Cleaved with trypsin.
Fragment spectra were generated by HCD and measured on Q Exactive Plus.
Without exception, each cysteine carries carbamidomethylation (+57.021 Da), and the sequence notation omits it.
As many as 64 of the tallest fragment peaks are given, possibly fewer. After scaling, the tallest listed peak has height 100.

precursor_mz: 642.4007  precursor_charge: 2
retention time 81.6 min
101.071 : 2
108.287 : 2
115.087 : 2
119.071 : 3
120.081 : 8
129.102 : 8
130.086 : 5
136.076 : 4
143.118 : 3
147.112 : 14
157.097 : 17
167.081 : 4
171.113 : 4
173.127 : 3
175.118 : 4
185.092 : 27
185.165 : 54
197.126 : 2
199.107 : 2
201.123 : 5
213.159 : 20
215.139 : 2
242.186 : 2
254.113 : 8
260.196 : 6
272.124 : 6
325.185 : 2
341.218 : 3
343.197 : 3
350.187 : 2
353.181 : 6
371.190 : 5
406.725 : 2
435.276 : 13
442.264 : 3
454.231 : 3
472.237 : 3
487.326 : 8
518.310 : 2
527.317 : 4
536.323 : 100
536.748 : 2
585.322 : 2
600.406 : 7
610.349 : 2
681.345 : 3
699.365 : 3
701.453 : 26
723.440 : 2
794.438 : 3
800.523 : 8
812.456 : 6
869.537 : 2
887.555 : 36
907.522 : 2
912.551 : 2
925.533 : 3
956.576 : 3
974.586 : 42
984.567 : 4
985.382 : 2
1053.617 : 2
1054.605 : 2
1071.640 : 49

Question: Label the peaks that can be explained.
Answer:
- 129.102: y(1)-H2O
- 130.086: y(1)-NH3
- 147.112: y(1)
- 157.097: int. PS-CO
- 167.081: int. PS-H2O
- 173.127: int. VT-CO
- 185.092: int. PS
- 185.165: a(2)
- 197.126: int. VP
- 201.123: int. VT
- 213.159: b(2)
- 215.139: int. TI
- 242.186: y(2)-H2O
- 254.113: int. PSS-H2O
- 260.196: y(2)
- 272.124: int. PSS
- 341.218: int. INL
- 371.190: int. VPSS
- 435.276: y(8)-H2O 2+
- 442.264: int. TINL
- 472.237: int. PSSVT
- 487.326: y(4)
- 527.317: y(10)-H2O 2+
- 536.323: y(10) 2+
- 585.322: int. PSSVTI
- 600.406: y(5)
- 701.453: y(6)
- 800.523: y(7)
- 869.537: y(8)-H2O
- 887.555: y(8)
- 956.576: y(9)-H2O
- 974.586: y(9)
- 1054.605: y(10)-NH3
- 1071.640: y(10)

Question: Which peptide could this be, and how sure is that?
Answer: IVPSSVTINLLK 99%

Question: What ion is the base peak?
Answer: m/z 536.323 is assigned as y(10) 2+, that is, the last 10 residues (PSSVTINLLK), charge 2+.

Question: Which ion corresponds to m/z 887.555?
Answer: The m/z 887.555 peak is y(8), meaning the last 8 residues (SVTINLLK), charge 1+.

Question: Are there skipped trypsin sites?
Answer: None were missed.